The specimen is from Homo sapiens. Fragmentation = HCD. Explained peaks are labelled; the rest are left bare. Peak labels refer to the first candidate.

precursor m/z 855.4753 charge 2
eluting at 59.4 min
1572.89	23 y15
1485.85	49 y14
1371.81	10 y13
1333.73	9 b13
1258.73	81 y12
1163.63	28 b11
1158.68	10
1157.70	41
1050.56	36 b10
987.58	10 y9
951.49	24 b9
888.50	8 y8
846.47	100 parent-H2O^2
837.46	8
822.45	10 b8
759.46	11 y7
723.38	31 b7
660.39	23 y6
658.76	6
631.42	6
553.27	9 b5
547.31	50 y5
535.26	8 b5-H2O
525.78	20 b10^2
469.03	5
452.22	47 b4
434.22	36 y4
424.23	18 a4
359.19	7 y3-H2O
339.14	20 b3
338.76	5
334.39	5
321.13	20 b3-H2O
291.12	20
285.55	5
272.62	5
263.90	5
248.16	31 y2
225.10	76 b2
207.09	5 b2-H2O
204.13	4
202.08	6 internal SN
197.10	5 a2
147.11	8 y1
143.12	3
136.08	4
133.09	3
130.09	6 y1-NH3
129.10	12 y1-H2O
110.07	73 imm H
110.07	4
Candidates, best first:
1. HSNITGIVEVILGETK (0.99)
Modified residues: none
Formula: C75H128N20O25
Bonds covered: 14 of 15
Source protein: Tribbles homolog 1 (TRIB1, Q96RU8)
Organism: Homo sapiens
Order taken from the database: G6-I7